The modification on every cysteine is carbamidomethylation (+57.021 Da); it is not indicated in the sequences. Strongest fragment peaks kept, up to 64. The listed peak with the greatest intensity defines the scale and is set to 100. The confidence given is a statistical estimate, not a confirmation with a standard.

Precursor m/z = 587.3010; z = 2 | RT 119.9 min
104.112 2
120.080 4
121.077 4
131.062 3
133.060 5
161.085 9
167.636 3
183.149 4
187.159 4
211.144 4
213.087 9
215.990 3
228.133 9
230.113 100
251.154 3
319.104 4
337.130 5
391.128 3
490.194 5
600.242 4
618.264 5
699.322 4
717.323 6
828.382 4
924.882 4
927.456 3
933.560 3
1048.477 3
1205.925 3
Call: NIILDSCKPN
Certainty: 0.35
Other contenders: another sequence or form, 0.65
Measured neutral mass: 1172.587 Da
Ions assigned:
- 133.060: y1
- 230.113: y2
- 228.133: b2
- 213.087: y2-17
- 927.456: b8-17

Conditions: The sample derives from Physcomitrium patens. Sample conditions: material: protonema; treatment: low light; mixed genotypes: wild type background (plastid roGFP2 sensor line) and gr1 knockout. Proteins were subjected to digestion with trypsin. The instrument in this experiment was Q Exactive; ions were fragmented by HCD.